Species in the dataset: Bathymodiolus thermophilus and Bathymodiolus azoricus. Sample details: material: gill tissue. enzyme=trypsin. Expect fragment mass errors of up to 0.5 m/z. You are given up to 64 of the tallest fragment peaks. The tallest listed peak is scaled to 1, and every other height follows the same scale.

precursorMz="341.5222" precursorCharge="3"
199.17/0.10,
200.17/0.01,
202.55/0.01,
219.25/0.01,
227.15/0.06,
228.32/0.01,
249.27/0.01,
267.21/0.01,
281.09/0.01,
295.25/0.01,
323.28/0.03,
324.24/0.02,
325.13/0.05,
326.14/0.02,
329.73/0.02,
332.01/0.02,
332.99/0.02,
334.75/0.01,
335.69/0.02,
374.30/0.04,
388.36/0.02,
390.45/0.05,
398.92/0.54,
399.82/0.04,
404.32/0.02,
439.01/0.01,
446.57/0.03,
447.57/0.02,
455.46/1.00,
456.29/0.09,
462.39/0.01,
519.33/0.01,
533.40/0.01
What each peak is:
ion	m/z
a2	199.17
b2	227.15
b3-H2O	323.28
b6++	374.30
y6++	398.92
y7++	455.46
Putative peptide: ILNYDKEK
Est. probability: 99%
PTMs: none | Calculated monoisotopic mass: 1021.5444 Da | Precursor mass error: +0.4 ppm | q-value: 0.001 | Residues whose order the peaks leave open: N3-K6, E7-K8